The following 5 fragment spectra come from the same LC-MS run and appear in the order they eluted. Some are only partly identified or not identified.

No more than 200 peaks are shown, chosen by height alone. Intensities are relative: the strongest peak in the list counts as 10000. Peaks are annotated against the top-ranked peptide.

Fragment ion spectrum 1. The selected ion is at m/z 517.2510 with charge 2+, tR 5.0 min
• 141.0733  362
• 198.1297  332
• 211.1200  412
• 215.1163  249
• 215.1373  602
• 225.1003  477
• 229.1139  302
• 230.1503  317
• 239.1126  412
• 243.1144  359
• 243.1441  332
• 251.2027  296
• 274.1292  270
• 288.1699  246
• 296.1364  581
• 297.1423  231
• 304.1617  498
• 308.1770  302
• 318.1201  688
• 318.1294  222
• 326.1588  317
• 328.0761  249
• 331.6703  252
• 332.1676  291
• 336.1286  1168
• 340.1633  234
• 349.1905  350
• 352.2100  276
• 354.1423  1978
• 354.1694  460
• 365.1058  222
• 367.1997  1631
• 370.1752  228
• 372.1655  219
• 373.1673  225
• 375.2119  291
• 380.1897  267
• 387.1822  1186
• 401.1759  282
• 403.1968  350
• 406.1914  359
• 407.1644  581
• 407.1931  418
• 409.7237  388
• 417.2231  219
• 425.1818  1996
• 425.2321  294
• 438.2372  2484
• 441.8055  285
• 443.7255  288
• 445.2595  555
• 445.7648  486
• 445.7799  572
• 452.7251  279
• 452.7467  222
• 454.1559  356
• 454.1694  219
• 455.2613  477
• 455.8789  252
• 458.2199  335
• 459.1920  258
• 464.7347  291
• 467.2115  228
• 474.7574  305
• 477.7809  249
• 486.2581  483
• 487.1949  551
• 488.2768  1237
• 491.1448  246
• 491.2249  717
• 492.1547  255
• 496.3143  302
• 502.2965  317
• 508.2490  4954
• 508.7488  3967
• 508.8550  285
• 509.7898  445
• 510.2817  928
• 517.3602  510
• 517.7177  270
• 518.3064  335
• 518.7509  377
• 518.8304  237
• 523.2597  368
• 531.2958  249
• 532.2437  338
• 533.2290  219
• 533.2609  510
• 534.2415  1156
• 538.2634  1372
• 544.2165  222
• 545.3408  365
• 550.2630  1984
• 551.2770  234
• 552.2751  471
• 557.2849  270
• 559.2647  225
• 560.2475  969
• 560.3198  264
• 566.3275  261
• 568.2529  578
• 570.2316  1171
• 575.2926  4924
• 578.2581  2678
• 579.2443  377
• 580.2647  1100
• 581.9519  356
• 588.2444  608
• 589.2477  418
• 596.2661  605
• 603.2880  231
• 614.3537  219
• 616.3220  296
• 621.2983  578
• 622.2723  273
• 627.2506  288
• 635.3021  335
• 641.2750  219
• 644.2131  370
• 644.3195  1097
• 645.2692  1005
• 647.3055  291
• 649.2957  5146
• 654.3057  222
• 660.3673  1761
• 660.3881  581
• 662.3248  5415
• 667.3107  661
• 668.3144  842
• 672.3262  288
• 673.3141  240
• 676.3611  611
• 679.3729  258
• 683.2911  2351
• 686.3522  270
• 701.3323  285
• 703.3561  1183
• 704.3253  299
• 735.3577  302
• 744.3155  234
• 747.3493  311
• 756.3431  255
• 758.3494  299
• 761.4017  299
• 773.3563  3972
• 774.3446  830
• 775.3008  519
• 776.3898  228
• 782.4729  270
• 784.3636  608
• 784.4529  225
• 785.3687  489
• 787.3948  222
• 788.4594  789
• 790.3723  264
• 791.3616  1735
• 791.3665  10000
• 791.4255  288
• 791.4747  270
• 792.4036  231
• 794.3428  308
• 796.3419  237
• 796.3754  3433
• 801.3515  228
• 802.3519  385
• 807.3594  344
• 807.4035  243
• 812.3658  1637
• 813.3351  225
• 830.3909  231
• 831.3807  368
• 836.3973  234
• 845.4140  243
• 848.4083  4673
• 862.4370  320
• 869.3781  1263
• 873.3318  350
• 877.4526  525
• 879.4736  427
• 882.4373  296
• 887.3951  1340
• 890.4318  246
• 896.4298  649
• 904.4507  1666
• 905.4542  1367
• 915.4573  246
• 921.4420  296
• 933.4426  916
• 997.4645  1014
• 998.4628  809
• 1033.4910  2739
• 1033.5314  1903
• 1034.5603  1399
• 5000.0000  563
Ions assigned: {"791.37": "y7", "662.32": "y6", "649.30": "b6-H2O", "508.25": "precursor-H2O 2+", "575.29": "y5", "773.36": "y7-H2O", "508.75": "precursor-H2O 2+ isotope", "1033.49": "precursor", "578.26": "b5-H2O", "438.24": "y4", "354.14": "internal ESH", "904.45": "y8", "367.20": "y3", "905.45": "y8 isotope", "887.40": "b8", "869.38": "b8-H2O", "387.18": "y7-H2O 2+", "336.13": "internal ESH-H2O", "644.32": "y6-H2O", "774.34": "y7-NH3", "596.27": "b5", "215.14": "a2", "296.14": "internal SHA", "354.17": "b3-H2O", "443.73": "y8-H2O 2+", "452.73": "y8 2+", "297.14": "internal SHA isotope", "372.17": "internal HAY"}
Possible peptides: {"ELESHAYGK": 0.99}
Modified residues: none; Precursor error: -0.2 ppm; Matched intensity: 42%; Residues whose order the peaks leave open: Y7-G8

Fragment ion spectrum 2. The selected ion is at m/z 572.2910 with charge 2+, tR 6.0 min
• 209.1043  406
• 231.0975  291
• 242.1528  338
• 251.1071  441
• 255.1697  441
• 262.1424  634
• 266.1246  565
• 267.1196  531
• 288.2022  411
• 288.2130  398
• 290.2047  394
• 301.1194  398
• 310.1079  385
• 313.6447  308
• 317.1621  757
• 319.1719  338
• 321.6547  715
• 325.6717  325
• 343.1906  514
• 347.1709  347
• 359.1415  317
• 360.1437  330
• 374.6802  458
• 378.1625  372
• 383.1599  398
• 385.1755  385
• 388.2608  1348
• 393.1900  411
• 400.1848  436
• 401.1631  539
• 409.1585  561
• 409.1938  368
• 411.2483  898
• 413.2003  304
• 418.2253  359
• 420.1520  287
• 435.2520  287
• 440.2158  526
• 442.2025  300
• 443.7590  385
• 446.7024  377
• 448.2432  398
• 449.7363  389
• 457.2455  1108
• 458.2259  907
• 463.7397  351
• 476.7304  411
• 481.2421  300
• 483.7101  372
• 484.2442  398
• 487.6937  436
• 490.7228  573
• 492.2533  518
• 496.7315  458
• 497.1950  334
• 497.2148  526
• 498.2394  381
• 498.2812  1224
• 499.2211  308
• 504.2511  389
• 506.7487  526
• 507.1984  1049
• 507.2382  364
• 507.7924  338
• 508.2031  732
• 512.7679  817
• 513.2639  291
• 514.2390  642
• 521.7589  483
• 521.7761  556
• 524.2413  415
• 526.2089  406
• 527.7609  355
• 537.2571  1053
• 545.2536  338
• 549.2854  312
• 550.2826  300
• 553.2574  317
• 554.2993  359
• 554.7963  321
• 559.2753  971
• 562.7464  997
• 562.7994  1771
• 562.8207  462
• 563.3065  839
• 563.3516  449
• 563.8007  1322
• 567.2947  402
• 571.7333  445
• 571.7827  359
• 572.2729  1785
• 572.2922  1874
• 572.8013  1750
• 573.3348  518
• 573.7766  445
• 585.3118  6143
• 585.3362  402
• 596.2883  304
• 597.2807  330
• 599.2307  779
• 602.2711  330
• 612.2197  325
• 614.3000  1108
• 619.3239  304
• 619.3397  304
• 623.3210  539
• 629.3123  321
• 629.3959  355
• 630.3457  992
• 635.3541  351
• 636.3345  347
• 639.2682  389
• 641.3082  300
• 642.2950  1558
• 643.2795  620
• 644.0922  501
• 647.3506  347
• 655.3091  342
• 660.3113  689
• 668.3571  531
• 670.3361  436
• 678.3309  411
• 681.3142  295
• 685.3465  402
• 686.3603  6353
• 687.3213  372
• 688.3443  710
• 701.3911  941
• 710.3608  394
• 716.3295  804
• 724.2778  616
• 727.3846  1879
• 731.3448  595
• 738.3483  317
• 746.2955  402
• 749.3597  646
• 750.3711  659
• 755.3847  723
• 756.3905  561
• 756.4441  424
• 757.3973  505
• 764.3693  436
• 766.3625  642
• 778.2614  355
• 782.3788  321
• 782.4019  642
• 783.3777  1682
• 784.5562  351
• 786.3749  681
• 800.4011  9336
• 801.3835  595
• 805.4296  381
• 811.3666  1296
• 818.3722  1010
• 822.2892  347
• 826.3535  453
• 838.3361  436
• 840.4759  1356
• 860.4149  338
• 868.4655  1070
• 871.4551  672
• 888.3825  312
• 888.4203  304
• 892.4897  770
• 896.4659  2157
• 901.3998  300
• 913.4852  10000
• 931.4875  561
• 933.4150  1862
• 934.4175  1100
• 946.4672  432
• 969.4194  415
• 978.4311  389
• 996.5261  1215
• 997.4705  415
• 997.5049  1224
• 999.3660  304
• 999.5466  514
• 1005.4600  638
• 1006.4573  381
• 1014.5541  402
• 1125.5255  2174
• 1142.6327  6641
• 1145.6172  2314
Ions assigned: {"913.49": "y8", "800.40": "y7", "686.36": "y6", "585.31": "y5", "896.47": "y8-NH3", "572.29": "precursor 2+", "783.38": "y7-NH3", "498.28": "y4", "457.25": "y8 2+", "559.28": "b5", "458.23": "b4", "411.25": "y3", "512.77": "y9-H2O 2+", "782.40": "y7-H2O", "521.78": "y9 2+", "668.36": "y6-H2O", "440.22": "b4-H2O", "476.73": "b9-NH3 2+", "567.29": "y5-H2O", "448.24": "y8-H2O 2+", "231.10": "b2"}
Possible peptides: {"TELNTSSHVR": 0.98}
Modified residues: none; Precursor error: -0.5 ppm; Matched intensity: 32%; From protein: Calpain catalytic domain-containing protein (EDS130_LOCUS21605, A0A815MCF1); Residues whose order the peaks leave open: H8-R10

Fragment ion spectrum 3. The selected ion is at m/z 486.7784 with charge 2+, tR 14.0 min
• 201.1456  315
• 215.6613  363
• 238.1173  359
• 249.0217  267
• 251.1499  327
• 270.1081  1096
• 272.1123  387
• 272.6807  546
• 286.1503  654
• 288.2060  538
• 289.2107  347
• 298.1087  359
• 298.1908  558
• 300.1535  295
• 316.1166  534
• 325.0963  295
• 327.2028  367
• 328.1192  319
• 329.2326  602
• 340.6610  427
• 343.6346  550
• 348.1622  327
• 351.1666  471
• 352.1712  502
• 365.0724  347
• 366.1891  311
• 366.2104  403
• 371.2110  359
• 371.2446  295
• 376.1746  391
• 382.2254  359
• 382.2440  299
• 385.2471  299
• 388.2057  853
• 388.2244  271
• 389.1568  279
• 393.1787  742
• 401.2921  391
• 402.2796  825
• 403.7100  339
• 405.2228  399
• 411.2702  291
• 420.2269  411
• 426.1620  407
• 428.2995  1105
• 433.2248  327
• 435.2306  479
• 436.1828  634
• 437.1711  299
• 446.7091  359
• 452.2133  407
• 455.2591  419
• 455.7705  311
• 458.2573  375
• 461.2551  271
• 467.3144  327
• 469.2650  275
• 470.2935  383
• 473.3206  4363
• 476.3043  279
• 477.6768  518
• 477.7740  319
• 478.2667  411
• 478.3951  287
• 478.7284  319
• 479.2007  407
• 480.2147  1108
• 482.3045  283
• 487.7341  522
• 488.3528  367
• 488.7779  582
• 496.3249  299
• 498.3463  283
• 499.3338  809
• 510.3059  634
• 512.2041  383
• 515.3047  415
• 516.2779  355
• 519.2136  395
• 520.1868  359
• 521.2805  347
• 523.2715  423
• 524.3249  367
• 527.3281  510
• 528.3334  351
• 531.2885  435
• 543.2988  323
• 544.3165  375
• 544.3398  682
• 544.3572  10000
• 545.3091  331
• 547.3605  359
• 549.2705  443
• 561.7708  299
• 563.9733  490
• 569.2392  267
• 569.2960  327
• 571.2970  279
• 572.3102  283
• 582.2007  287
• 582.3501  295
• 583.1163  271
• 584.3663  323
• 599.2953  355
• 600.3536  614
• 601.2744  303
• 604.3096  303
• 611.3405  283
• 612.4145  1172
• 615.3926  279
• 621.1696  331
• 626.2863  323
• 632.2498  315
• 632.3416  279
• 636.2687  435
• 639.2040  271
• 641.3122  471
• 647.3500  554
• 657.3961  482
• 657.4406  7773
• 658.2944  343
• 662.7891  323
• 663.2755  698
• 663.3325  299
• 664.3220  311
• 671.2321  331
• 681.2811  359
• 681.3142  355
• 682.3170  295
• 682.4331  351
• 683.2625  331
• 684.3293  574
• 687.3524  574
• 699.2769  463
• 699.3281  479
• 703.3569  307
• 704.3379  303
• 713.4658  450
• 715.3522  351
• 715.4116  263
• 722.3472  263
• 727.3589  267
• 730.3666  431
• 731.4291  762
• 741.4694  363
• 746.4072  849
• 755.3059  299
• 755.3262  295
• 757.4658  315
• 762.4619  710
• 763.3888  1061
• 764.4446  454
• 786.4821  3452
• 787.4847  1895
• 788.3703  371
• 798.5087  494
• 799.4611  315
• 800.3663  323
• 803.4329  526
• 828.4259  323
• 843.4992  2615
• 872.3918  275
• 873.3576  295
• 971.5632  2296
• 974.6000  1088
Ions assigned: {"544.36": "y4", "657.44": "y5", "786.48": "y6", "843.50": "y7", "787.48": "y6 isotope", "272.68": "y4 2+", "288.21": "y2", "316.12": "b3", "527.33": "y4-NH3", "478.27": "precursor-NH3 2+", "298.11": "b3-H2O", "528.33": "y4-NH3 isotope", "477.77": "precursor-H2O 2+", "300.15": "internal GEL"}
Possible peptides: {"EGELQKLR": 0.55, "anything else": 0.45}

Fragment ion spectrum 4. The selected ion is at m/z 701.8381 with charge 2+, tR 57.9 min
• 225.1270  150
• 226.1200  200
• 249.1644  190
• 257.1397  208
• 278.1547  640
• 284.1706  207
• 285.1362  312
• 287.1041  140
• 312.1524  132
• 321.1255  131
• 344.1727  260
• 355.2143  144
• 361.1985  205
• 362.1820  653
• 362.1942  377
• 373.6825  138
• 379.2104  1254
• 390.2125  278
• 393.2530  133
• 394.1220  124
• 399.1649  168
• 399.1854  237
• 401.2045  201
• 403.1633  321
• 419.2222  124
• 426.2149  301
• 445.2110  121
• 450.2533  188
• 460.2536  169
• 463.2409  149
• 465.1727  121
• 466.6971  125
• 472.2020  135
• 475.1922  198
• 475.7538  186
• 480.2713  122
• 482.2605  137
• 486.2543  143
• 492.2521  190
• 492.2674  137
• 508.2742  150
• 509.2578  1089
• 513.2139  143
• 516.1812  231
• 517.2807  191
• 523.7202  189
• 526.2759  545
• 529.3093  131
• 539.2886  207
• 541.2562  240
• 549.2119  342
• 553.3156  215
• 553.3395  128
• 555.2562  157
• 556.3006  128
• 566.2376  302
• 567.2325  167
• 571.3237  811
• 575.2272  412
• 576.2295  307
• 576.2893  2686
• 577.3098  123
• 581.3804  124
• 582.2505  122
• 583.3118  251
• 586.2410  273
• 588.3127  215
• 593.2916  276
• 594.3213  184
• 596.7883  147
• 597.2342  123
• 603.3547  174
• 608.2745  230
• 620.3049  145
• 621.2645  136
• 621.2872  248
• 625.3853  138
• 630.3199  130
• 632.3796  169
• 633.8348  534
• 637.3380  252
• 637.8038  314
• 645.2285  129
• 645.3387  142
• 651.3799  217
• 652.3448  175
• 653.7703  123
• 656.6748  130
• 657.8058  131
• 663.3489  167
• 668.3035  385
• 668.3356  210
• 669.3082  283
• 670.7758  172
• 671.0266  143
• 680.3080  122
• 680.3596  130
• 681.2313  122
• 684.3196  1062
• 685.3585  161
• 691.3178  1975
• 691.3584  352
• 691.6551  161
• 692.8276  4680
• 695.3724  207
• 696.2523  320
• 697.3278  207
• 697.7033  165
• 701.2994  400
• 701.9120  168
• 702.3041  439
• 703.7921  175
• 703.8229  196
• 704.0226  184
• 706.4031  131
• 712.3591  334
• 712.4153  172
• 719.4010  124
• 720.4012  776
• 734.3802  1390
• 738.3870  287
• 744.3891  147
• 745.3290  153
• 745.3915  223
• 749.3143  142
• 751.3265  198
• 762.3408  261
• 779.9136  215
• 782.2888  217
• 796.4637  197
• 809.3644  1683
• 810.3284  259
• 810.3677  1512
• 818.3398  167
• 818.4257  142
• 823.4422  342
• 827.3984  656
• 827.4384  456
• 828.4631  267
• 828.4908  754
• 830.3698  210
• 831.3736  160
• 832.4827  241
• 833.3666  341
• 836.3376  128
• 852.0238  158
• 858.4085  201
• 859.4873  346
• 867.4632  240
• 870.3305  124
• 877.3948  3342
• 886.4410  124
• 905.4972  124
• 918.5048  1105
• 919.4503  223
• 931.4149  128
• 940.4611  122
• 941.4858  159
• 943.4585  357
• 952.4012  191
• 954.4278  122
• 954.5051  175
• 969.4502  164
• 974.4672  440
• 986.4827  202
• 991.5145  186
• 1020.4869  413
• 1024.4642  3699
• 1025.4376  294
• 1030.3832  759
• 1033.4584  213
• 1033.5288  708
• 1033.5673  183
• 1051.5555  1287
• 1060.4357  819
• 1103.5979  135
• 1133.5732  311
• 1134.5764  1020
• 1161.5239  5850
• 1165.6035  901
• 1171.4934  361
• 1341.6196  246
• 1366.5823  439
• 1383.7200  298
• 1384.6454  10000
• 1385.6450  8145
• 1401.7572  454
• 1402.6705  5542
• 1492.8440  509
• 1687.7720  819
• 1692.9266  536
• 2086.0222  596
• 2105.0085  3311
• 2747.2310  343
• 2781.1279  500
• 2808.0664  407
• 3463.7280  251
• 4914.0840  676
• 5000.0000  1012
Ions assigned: {"1161.52": "y8", "1402.67": "precursor", "692.83": "precursor-H2O 2+", "1024.46": "y7", "877.39": "y6", "691.32": "y5", "809.36": "b6-NH3", "810.37": "b6-NH3 isotope", "379.21": "b3", "509.26": "b4-NH3", "362.18": "b3-NH3", "526.28": "b4", "712.36": "b5", "403.16": "internal WSE", "637.80": "y9 2+", "541.26": "b8-H2O 2+", "361.20": "b3-H2O", "225.13": "b2-NH3", "508.27": "b4-H2O"}
Possible peptides: {"QLHFWNWSER": 0.95}
Modified residues: none; Precursor error: +2.7 ppm; Matched intensity: 31%; Residues whose order the peaks leave open: N6-R10

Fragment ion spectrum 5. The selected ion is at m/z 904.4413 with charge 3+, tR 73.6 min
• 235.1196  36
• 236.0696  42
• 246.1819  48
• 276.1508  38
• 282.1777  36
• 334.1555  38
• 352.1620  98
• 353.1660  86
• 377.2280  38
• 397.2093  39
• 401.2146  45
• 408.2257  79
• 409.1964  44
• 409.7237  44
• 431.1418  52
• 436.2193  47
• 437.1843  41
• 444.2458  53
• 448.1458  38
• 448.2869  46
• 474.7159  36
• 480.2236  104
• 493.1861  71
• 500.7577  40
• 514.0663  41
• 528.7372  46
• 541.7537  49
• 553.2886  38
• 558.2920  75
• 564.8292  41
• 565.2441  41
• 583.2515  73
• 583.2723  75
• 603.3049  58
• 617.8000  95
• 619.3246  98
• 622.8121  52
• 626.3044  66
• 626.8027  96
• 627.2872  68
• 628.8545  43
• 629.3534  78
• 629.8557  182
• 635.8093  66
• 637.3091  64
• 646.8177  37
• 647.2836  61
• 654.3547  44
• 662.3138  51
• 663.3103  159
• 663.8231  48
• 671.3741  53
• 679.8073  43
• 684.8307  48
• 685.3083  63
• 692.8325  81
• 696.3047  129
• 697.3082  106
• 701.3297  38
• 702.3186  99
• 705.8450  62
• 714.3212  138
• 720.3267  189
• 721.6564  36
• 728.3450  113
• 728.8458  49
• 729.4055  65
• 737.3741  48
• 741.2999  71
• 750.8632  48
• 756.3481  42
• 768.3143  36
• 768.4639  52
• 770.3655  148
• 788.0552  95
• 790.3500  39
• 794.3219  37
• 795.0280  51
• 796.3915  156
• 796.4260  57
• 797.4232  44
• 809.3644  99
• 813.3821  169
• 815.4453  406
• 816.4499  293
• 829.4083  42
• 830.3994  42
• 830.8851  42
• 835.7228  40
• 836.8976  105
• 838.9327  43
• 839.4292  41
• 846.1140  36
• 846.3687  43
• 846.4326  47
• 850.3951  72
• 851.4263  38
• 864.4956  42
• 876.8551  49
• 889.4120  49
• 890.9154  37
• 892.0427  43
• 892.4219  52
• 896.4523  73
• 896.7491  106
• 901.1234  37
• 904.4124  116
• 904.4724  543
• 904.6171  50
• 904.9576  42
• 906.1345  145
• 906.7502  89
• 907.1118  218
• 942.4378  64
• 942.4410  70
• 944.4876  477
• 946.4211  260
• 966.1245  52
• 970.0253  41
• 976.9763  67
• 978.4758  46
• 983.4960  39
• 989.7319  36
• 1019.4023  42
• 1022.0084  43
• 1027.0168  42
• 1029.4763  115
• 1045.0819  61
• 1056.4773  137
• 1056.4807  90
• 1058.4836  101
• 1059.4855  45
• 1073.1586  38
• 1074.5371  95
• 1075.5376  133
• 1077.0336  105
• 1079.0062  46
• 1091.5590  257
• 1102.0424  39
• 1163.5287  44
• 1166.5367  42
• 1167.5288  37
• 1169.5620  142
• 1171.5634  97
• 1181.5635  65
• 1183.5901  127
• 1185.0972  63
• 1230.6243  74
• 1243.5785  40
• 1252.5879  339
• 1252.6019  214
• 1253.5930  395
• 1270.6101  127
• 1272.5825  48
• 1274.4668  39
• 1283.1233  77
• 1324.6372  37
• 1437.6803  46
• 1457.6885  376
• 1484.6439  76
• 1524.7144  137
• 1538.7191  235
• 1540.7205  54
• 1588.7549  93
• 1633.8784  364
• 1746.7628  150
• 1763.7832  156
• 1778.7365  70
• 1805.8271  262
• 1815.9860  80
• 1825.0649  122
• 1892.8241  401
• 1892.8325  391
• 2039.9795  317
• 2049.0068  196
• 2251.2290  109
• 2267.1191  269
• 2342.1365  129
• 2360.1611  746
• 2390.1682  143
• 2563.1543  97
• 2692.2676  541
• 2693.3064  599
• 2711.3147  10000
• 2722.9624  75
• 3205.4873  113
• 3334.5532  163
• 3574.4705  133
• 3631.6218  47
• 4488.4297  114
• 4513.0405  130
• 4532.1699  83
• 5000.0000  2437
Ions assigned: {"2711.31": "precursor", "2360.16": "y21", "2049.01": "y18", "720.33": "b7", "663.31": "b6", "2342.14": "y21-H2O", "702.32": "b7-H2O", "352.16": "b3", "1171.56": "y21-H2O 2+", "1074.54": "y19 2+", "1283.12": "b23 2+", "796.43": "y7", "797.42": "y7 isotope", "409.20": "b8 2+", "838.93": "y14 2+", "628.85": "y11 2+", "839.43": "y14 2+ isotope", "334.16": "b3-H2O", "474.72": "b9 2+", "768.31": "b14-NH3 2+"}
Possible peptides: {"HDVPDVGPMSEQYPHLIFSNLTSK": 0.60, "anything else": 0.40}

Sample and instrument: Sample organism: Adineta vaga. Recorded for this sample: material: whole animal soluble protein extract. Proteolytic enzyme: trypsin. Tandem mass spectra were obtained on timsTOF Pro.